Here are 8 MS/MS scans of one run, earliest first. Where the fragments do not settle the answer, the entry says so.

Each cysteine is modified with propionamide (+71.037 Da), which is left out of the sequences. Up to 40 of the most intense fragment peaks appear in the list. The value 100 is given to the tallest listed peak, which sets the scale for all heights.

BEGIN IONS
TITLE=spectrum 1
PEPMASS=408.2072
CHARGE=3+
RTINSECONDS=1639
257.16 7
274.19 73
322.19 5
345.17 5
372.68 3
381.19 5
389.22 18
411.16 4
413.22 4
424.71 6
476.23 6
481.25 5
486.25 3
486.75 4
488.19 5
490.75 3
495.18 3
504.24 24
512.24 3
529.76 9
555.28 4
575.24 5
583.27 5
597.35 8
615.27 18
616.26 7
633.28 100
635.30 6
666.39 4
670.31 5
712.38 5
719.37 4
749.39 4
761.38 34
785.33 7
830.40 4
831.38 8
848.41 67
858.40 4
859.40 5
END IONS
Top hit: FNLSKEDDVR (prob. 99%)
Peaks accounted for: 257.16 (y2-NH3) | 274.19 (y2) | 345.17 (int. SKE) | 372.68 (y6-NH3++) | 381.19 (y6++) | 389.22 (y3) | 424.71 (y7++) | 481.25 (y8++) | 504.24 (y4) | 529.76 (y9-NH3++) | 615.27 (y5-H2O) | 616.26 (y5-NH3) | 633.28 (y5) | 719.37 (b6) | 761.38 (y6) | 830.40 (y7-H2O) | 831.38 (y7-NH3) | 848.41 (y7)

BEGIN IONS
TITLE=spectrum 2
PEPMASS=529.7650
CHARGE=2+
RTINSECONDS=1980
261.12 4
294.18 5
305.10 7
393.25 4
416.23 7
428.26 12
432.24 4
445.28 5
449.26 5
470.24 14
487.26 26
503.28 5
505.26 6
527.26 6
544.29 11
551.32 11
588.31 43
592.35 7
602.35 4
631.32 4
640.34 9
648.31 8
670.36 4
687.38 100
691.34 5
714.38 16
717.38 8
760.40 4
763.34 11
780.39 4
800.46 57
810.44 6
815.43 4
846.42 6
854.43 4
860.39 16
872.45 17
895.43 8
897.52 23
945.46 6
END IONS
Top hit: GEGTYGTVFK (prob. 90%)
Peaks accounted for: 294.18 (y2) | 393.25 (y3) | 551.32 (y5) | 714.38 (y6) | 815.43 (y7) | 854.43 (y8-H2O) | 872.45 (y8)

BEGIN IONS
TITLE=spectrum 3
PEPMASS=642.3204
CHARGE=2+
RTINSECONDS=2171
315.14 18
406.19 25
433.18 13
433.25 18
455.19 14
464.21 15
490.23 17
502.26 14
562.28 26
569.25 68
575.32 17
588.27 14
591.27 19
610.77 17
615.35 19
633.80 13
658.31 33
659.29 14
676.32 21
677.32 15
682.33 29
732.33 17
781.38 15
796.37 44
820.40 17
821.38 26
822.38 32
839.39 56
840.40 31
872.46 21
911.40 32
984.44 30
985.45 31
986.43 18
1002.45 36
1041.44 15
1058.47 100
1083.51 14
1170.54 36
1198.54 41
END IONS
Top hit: unidentified

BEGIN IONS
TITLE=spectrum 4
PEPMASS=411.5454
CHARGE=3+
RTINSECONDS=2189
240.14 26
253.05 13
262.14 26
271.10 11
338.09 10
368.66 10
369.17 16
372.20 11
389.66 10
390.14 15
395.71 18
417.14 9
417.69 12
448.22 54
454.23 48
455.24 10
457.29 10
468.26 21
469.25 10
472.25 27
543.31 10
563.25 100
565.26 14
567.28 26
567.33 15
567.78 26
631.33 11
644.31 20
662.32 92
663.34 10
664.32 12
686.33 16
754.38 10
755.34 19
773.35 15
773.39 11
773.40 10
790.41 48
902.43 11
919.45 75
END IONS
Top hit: VDVEKVDWDK (prob. 99%)
Peaks accounted for: 262.14 (y2) | 395.71 (y6++) | 448.22 (y3) | 563.25 (y4) | 567.28 (y9++) | 567.78 (y9++ 13C) | 644.31 (y5-H2O) | 662.32 (y5) | 773.39 (y6-NH3) | 790.41 (y6) | 902.43 (y7-NH3) | 919.45 (y7)

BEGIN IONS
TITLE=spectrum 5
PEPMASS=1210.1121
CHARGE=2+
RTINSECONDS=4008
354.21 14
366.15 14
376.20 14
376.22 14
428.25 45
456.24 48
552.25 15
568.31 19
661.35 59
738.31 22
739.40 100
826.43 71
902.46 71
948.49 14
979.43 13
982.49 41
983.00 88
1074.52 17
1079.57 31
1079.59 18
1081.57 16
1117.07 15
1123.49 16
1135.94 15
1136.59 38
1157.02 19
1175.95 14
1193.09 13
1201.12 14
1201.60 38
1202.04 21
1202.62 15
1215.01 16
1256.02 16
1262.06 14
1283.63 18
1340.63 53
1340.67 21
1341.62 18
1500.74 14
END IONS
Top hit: not identified

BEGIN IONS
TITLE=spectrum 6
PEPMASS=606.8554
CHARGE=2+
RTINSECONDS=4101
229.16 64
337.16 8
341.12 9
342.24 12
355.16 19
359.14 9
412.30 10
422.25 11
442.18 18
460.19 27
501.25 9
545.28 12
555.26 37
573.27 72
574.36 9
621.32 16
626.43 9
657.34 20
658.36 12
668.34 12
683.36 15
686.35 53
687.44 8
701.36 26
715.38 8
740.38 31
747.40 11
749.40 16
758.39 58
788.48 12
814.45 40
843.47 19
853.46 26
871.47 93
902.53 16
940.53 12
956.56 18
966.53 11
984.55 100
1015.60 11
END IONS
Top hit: GLKPSCTIIPL (prob. 85%)
Peaks accounted for: 229.16 (y2) | 342.24 (y3) | 359.14 (int. PSC) | 460.19 (int. PSCT) | 573.27 (int. PSCTI) | 657.34 (b6) | 686.35 (int. PSCTII) | 740.38 (b7-H2O) | 758.39 (b7) | 843.47 (a8) | 853.46 (b8-H2O) | 871.47 (b8) | 956.56 (a9) | 966.53 (b9-H2O) | 984.55 (b9)

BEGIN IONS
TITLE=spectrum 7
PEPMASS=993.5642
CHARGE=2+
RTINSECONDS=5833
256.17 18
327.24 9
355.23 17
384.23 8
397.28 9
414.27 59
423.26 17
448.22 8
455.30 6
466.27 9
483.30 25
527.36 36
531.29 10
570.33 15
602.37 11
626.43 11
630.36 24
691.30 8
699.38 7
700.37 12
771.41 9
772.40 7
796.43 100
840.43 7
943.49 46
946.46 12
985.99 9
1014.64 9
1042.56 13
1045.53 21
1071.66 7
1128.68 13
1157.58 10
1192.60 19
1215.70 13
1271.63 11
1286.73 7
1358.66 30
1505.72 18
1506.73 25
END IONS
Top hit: VALICEASGGGAFLVLPLGK (prob. 90%)
Peaks accounted for: 397.28 (b4) | 414.27 (y4) | 527.36 (y5) | 626.43 (y6) | 700.37 (b6) | 771.41 (b7) | 840.43 (b8-H2O) | 1014.64 (y10) | 1071.66 (y11) | 1128.68 (y12) | 1215.70 (y13) | 1286.73 (y14)

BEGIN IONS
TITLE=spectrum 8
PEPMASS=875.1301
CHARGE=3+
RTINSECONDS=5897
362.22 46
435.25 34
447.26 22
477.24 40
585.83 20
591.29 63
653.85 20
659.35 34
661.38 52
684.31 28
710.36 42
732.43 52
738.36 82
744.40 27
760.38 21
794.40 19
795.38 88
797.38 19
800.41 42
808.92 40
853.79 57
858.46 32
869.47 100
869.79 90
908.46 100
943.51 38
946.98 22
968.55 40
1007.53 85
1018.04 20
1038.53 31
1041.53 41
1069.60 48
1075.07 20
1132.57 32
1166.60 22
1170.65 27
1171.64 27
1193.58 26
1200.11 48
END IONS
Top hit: no confident match

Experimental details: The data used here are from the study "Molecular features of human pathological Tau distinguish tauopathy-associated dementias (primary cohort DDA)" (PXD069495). Source species: Homo sapiens. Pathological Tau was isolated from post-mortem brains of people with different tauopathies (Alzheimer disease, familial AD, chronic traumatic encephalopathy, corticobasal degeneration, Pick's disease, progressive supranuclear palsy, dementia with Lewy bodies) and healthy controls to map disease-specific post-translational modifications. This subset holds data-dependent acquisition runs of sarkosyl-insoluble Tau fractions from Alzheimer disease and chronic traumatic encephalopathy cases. Sample details: material: cerebral cortex; clinical group: Alzheimer disease; extract: sarkosyl-insoluble fraction. Protease used: trypsin. Instrument: timsTOF Pro.